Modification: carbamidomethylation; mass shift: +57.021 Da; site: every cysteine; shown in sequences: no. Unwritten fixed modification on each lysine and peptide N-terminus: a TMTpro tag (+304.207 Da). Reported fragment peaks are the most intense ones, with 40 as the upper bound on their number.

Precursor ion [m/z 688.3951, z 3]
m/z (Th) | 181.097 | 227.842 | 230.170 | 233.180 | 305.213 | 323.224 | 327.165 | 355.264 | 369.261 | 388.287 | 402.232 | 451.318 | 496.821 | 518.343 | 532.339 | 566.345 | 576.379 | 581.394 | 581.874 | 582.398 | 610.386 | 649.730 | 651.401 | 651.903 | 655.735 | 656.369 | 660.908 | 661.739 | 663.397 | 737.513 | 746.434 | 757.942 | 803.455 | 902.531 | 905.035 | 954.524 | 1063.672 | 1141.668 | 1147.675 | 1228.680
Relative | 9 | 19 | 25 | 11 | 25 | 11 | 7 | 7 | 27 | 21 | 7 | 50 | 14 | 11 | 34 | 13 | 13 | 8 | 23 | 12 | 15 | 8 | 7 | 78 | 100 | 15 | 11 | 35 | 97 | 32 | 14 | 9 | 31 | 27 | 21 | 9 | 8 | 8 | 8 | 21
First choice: KPASAVGT(ph)PDK 0.99
Mods: phosphorylation on T8
Molecular formula: C70[13C]21H155N16[15N]6O28P
Monoisotopic mass: 2062.1645 Da
Precursor mass error: -0.5 ppm
Explained intensity: 70%
Taxon: Homo sapiens
Residues whose order the peaks leave open: P2-S4
Peak labels: 305.213: tag ion, 327.165: int(PASA), 369.261: b1++, 402.232: y5-H3PO4++, 451.318: y1, 496.821: b4++, 532.339: b5++, 566.345: y2, 581.874: b6++, 610.386: b7++, 651.903: b8-H3PO4++, 655.735: precursor-H3PO4+++, 663.397: y3, 737.513: b1, 746.434: y4-H3PO4, 757.942: b10-H3PO4++, 803.455: y5-H3PO4, 902.531: y6-H3PO4, 1063.672: b5, 1228.680: y10-H3PO4

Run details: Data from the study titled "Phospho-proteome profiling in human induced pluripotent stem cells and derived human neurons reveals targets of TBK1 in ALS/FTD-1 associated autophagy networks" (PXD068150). The sample originates from Homo sapiens. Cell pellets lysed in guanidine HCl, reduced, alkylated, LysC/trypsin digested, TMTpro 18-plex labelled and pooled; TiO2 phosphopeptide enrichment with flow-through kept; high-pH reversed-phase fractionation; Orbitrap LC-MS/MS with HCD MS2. Recorded for this sample: method: TMTpro 18-plex, Orbitrap HCD MS2. The protease here was trypsin. The method of fragmentation was HCD.